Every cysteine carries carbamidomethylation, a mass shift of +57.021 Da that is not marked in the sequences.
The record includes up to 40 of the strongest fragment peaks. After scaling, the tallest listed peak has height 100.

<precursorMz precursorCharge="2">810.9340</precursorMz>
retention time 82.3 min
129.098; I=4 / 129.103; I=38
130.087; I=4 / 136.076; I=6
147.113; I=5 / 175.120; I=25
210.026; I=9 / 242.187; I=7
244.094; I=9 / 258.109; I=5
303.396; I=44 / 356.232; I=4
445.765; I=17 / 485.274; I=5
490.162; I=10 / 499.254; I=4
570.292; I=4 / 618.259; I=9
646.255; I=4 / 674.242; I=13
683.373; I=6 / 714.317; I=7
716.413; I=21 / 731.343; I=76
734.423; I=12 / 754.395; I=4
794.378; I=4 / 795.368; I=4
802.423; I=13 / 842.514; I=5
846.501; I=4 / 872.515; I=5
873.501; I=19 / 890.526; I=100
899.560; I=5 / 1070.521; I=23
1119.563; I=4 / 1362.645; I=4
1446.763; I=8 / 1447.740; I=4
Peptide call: IKNEMDPTLTFRR (prob. 0.99)
Modified residues: none
Formula: C70H117N21O21S
Intensity explained: 60%
Observed mass: 1619.853 Da
Order taken from the database: M5-D6, P7-R12
Annotation:
mz,ion
175.120,y1
242.187,b2
244.094,int NE
356.232,b3
445.765,y7++
485.274,b4
490.162,int NEMD
714.317,b6-NH3
716.413,int PTLTFR
731.343,b6
754.395,y12++
802.423,prec-NH3++
872.515,y7-H2O
873.501,y7-NH3
890.526,y7
1119.563,y9-NH3
1362.645,y11-NH3

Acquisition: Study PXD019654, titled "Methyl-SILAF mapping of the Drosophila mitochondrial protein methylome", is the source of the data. Sampled organism(s): Drosophila melanogaster. For digestion, trypsin was used. Fragmented using HCD.